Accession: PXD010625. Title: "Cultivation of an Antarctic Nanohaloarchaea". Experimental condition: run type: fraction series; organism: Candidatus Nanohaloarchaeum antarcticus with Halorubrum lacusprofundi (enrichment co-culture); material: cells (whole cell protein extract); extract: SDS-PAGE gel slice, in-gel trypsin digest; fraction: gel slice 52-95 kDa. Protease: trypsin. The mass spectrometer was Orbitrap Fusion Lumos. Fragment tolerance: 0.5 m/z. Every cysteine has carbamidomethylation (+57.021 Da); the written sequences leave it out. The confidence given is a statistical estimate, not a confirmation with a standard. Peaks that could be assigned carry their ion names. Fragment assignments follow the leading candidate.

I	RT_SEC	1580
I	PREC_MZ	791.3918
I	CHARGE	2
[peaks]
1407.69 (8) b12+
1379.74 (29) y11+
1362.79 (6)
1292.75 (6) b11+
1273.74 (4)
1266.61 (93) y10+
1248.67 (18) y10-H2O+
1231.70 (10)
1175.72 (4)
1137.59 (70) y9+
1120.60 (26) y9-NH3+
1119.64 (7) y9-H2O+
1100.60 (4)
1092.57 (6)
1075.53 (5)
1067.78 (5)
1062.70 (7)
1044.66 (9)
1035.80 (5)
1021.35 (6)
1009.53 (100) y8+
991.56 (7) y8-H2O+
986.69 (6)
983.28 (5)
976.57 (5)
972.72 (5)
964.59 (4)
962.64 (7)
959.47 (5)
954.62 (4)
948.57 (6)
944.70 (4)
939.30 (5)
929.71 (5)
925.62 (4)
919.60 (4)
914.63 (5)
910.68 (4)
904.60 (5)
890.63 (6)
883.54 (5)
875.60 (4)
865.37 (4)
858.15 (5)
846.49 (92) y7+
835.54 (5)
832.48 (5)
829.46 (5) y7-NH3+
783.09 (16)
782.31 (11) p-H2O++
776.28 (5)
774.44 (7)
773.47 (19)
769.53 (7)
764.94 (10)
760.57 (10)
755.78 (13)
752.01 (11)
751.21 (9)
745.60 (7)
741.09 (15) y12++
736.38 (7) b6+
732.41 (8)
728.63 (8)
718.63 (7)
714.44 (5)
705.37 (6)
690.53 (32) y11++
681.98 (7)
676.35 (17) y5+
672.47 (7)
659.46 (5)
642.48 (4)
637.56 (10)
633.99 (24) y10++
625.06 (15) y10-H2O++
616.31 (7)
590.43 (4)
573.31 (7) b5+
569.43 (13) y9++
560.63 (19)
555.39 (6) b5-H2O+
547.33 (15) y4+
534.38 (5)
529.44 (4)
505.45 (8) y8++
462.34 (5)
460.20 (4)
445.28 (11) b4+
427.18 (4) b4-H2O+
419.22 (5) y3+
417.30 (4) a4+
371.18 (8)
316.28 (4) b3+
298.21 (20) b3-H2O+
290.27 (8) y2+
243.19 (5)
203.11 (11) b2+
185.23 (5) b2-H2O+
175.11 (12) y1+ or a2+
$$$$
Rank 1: TTIEQYGLEKEDR
Reliability: firm, 99%
Modifications: none
Formula: C67H108N18O26
Theoretical neutral mass: 1580.7682 Da
Matched intensity: 62%
Cleavages seen: 11 of 12
Order not fixed by the main ion series: G7-L8